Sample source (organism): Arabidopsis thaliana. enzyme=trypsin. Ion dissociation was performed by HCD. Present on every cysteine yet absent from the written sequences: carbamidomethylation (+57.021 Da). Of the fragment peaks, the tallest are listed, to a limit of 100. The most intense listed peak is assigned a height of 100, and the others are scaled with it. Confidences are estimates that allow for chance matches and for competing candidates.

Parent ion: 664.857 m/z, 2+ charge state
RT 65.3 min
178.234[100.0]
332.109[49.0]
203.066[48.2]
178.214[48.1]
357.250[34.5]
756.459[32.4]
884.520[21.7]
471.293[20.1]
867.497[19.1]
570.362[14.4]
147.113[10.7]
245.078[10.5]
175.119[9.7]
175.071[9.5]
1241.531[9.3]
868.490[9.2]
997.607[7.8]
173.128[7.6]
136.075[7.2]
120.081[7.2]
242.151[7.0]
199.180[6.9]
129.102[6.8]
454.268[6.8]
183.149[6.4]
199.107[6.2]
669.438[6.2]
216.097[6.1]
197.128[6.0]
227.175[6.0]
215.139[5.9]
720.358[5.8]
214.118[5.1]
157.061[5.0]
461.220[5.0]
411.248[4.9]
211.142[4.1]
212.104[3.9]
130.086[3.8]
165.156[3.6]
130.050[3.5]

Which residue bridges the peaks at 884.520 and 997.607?
Between the peaks lies a gap of 113.087, matching leucine or isoleucine (L/I), for which the residue mass is 113.084.

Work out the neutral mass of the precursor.
The value is 1327.699 Da, the product of (m/z − 1.00728) and 2.

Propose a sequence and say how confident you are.
SDEIQSVVNPIK - near certain

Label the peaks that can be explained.
y1-H2O at 129.102, y1-NH3 at 130.086, y1 at 147.113, a2 at 175.071, internal PI-CO at 183.149, b2 at 203.066, internal PI at 211.142, internal NP at 212.104, internal VN at 214.118, internal QS at 216.097, internal IQ at 242.151, internal DE at 245.078, b3 at 332.109, y3 at 357.250, y4-NH3 at 454.268, y4 at 471.293, y5 at 570.362, y7 at 756.459, y8-NH3 at 867.497, y8 at 884.520, y9 at 997.607

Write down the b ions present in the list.
b2 and b3.

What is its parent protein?
Large ribosomal subunit protein uL4z (RPL4A, Q9SF40), residues 301 to 312; number of other genes with the same peptide: 3.